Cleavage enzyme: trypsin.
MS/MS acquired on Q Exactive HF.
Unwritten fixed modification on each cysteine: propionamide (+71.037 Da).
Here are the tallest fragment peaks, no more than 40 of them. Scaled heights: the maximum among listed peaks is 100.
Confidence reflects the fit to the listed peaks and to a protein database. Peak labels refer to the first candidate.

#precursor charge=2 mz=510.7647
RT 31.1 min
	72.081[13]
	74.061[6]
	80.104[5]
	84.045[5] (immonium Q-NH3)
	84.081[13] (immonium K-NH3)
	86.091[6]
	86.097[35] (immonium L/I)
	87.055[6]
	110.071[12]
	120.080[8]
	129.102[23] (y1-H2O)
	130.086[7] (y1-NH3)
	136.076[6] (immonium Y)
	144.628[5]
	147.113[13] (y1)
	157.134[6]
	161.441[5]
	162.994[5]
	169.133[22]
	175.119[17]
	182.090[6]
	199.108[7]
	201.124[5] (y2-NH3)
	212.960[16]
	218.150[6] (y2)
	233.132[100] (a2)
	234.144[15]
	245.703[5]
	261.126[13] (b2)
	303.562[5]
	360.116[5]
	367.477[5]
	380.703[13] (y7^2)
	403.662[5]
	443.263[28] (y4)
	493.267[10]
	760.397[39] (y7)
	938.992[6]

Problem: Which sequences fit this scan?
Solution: M[Oxidation]IPGYPQAK
Chance of being right: 0.90
Not ruled out: -

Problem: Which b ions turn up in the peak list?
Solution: b2.

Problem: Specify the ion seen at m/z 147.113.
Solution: At m/z 147.113 the ion is y1, which denotes the last residue (K), charge 1+.

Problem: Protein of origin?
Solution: Anoctamin (ANO10, A0AAA9SX05), residues 142 to 150.